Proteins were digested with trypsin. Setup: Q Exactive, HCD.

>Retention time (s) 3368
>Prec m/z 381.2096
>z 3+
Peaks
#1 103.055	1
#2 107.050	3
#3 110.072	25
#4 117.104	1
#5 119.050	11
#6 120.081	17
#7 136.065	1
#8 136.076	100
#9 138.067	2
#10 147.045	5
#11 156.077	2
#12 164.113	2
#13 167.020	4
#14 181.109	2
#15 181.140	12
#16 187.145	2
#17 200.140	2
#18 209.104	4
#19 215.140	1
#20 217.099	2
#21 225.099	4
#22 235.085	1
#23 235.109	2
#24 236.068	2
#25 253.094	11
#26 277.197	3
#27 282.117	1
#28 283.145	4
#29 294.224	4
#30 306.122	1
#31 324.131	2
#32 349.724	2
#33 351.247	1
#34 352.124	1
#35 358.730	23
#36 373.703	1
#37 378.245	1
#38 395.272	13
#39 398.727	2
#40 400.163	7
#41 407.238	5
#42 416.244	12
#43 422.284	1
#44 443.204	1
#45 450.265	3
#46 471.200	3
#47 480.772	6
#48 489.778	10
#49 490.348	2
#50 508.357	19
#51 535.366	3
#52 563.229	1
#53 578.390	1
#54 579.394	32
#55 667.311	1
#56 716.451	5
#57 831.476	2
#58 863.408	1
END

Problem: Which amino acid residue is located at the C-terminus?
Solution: The residue is arginine (R).

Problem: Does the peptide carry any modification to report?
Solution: Modified: yes (a heavy SILAC label on R9).

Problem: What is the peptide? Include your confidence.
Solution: YFDHALTLR(+6)
How sure: 0.99

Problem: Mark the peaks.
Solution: 181.140: y1 +R(+6), 294.224: y2 +L, 395.272: y3 +T, 508.357: y4 +L, 579.394: y5 +A, 716.451: y6 +H, 358.730: y6^2, 831.476: y7 +D, 416.244: y7^2, 489.778: y8^2 +F, 563.229: b4, 282.117: b4^2, 164.113: y1-17, 277.197: y2-17, 378.245: y3-17, 490.348: y4-18, 349.724: y6-18^2, 407.238: y7-18^2, 480.772: y8-18^2, 283.145: a2, 181.109: internal HA-28, 187.145: internal LT-28, 209.104: internal HA, 215.140: internal LT, 225.099: internal DH-28, 253.094: internal DH, 324.131: internal DHA, 400.163: internal FDH, 471.200: internal FDHA, 110.072: immonium H, 120.081: immonium F, 136.076: immonium Y

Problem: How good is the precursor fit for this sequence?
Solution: The theoretical m/z is 381.2081, which gives an error of +4.1 ppm.

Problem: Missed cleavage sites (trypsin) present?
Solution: There are none.